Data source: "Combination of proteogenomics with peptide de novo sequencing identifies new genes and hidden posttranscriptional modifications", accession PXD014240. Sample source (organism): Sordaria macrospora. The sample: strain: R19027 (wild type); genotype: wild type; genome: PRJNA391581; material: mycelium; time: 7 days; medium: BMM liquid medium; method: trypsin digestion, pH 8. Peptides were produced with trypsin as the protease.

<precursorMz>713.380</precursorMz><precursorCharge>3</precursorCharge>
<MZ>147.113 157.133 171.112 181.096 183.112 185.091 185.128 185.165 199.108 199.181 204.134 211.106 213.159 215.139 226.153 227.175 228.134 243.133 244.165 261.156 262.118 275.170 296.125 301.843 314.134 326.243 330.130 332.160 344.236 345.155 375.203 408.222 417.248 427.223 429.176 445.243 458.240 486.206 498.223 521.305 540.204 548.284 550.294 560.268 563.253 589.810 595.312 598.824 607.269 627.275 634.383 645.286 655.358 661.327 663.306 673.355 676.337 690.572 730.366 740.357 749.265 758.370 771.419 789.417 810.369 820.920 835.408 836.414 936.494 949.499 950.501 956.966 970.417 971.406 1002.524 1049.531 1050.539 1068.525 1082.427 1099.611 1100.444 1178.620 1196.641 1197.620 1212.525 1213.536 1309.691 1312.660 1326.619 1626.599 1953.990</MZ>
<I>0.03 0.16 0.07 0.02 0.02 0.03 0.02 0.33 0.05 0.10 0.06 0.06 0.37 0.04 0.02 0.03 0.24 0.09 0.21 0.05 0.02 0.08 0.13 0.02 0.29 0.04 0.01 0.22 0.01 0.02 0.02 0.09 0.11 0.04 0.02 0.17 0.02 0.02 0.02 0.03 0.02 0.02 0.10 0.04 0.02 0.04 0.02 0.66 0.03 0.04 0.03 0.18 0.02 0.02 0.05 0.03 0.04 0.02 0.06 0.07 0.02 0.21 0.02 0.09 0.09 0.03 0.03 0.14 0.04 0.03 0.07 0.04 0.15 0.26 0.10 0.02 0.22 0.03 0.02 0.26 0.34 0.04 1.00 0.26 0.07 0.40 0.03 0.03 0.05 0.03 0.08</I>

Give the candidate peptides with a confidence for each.
ALPTDPSFLPPSGSHLIFNK (very strong, 99%)

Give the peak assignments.
y1 at 147.113, a2 at 157.133, b2 at 185.128, y2 at 261.156, int. PTD-H2O at 296.125, int. PTD at 314.134, int. PSF at 332.160, int. IFN at 375.203, y3 at 408.222, int. PSFL at 445.243, y4 at 521.305, y10++ at 550.294, int. PPSGSH at 563.253, y11-H2O++ at 589.810, b6 at 595.312, y11++ at 598.824, y5 at 634.383, int. PTDPSF at 645.286, y12++ at 655.358, y9 at 1002.524, y10 at 1099.611, y11-H2O at 1178.620, y11 at 1196.641, y18 at 1953.990

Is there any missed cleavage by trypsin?
The peptide contains none.